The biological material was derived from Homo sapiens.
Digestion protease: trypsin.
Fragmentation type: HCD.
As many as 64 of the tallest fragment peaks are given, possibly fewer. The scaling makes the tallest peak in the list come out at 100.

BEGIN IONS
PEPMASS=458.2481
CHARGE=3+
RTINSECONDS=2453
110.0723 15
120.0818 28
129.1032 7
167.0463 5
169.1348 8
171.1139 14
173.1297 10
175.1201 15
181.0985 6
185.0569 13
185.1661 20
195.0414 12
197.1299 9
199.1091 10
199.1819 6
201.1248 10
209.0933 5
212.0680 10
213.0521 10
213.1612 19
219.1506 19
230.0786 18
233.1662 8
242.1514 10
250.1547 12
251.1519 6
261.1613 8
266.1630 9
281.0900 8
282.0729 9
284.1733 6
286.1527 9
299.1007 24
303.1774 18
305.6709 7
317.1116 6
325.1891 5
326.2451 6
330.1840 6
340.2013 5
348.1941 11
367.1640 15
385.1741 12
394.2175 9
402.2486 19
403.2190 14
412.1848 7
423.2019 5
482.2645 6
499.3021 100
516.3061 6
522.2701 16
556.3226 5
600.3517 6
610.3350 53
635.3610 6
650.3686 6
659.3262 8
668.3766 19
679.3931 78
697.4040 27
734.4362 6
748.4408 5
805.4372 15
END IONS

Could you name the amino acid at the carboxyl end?
Arginine, symbol R.

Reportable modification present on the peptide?
None to report.

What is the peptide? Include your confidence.
DNSLFVPTPVQR - high

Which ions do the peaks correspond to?
120.0818 F immonium, 169.1348 VP-CO internal, 171.1139 PT-CO internal, 173.1297 SL-CO internal, 175.1201 y1, 181.0985 PT-H2O internal, 197.1299 VP internal, 199.1091 PT internal, 201.1248 SL internal, 212.0680 b2-H2O, 213.0521 b2-NH3, 230.0786 b2, 233.1662 LF-CO internal, 250.1547 y4 2+, 261.1613 LF internal, 286.1527 y2-NH3, 299.1007 b3-H2O, 303.1774 y2, 317.1116 b3, 325.1891 PVQ internal, 330.1840 SLF-H2O internal, 340.2013 y6-H2O 2+, 348.1941 SLF internal, 402.2486 y3, 412.1848 b4-H2O, 499.3021 y4, 600.3517 y5, 679.3931 y6-H2O, 697.4040 y6

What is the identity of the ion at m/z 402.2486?
At m/z 402.2486: y3, corresponding to the last 3 residues (VQR), charge 1+.

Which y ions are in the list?
y1, y2, y3, y4, y5 and y6.